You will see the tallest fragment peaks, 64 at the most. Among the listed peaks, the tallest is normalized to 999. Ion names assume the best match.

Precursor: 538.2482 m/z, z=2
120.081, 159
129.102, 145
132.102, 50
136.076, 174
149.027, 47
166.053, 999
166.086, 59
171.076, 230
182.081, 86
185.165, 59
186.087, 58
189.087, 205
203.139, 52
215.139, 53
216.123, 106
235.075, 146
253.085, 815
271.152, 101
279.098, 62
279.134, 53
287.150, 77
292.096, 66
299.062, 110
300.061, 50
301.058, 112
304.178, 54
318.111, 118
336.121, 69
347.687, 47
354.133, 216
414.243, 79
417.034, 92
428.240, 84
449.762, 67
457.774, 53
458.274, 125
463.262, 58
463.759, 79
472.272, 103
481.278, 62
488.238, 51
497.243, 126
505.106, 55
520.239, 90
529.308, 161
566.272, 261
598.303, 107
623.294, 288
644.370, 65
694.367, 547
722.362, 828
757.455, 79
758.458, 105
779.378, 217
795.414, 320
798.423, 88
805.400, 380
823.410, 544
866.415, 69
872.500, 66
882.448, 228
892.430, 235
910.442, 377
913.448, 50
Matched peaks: immonium F = 120.081, y(1) = 166.053, y(2)-CH4SO = 189.087, y(2)-H2O = 235.075, y(2) = 253.085, b(2)-NH3 = 287.150, b(2) = 304.178, y(3)-H2O = 336.121, y(3) = 354.133, b(4) = 566.272, b(5) = 623.294, a(6) = 694.367, b(6) = 722.362, a(7) = 795.414, b(7)-H2O = 805.400, b(7) = 823.410, a(8) = 882.448, b(8)-H2O = 892.430, b(8) = 910.442
Shortlist:
- FRFDGVTSM[+15.9949], 0.99
Elemental formula: C47H70N12O15S; Monoisotopic mass: 1074.4804 Da; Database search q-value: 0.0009; Protein: 1,4-alpha-glucan-branching enzyme (GBE1, Q04446); Protein positions: 354-362; Observed mass: 1074.482 Da; Order not shown by the fragments: F1-R2, F3-D4

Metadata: The sample analysed here came from Homo sapiens. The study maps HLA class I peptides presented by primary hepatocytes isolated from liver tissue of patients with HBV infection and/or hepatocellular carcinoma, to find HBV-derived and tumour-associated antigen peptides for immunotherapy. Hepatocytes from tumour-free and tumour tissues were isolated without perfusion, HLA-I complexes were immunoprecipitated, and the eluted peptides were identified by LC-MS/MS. The samples were not digested with a protease. For these measurements the instrument was Orbitrap Fusion Lumos and fragmentation was done by HCD.